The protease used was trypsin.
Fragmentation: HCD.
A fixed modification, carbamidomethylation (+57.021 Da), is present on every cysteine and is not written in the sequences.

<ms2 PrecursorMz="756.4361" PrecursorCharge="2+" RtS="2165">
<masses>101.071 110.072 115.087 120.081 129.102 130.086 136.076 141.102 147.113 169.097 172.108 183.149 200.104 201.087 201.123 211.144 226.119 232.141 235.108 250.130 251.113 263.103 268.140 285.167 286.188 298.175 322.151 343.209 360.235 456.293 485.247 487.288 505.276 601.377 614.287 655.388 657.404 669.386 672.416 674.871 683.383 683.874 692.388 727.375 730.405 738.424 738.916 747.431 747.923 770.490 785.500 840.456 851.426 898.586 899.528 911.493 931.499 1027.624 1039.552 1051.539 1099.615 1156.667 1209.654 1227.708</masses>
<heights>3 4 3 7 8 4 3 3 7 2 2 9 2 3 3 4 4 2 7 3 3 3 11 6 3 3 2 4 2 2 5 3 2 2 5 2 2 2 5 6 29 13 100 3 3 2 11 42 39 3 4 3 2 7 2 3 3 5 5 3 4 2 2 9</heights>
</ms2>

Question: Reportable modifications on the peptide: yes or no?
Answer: Modifications to report: none.

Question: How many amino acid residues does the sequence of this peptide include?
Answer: Length: 13 residues.

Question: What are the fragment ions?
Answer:
y1 +K 147.113
y3 +GR 360.235
y5 +QL 601.377
y6 +A 672.416
y7 +L 785.500
y8 +L 898.586
y9 +E 1027.624
y10 +E 1156.667
y11 +A 1227.708
b2 +QR 285.167
b4 +AE 485.247
b5 +E 614.287
b6 +L 727.375
b7 +L 840.456
b8 +A 911.493
b9 +Q 1039.552
b11 +LG 1209.654
b12 2+ +R 683.383
y1-H2O 129.102
y1-NH3 130.086
y2-NH3 286.188
y3-NH3 343.209
y4-NH3 456.293
y6-NH3 655.388
b2-NH3 268.140
b12-NH3 2+ 674.871
a1 101.071
parent-H2O 2+ 747.431
parent-NH3 2+ 747.923
internal-AQ-CO 172.108
internal-AQ 200.104
internal-AE 201.087

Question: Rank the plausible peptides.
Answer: QRAEELLAQLGRK [0.99]